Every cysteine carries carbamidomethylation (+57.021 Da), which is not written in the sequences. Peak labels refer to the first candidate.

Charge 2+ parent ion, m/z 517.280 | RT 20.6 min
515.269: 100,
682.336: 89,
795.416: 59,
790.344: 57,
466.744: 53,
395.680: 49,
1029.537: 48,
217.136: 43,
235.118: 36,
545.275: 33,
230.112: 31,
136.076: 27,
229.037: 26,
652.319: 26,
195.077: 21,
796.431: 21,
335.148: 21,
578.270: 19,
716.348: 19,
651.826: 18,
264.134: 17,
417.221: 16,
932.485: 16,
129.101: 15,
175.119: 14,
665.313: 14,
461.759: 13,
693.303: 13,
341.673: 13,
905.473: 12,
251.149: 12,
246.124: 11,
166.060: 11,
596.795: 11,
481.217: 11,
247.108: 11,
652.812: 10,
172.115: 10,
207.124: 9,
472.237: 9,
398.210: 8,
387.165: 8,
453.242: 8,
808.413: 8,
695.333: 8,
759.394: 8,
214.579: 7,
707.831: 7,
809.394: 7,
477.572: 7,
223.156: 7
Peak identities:
136.076,imm Y
175.119,y1
905.473,y7
453.242,y7²⁺
808.413,y6
695.333,y5
Possible peptides:
#1 KPLYHYGR: 90%
Explained intensity: 7%; Bond coverage: 4 of 7; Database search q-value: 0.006; Source protein: Misshapen-like kinase 1 (MINK1, Q8N4C8); Protein positions: 502-509; Protein's organism: Homo sapiens; Order not fixed by the main ion series: Y4-G7

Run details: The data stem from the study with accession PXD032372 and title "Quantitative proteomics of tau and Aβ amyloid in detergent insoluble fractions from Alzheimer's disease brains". Sampled organism(s): Homo sapiens. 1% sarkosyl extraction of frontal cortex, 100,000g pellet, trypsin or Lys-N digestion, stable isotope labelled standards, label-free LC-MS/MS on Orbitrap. Recorded for this sample: material: frontal cortex; clinical group: Alzheimer's disease. The proteins were cleaved with trypsin. Peptides were fragmented with HCD and the spectra were recorded on Orbitrap Eclipse.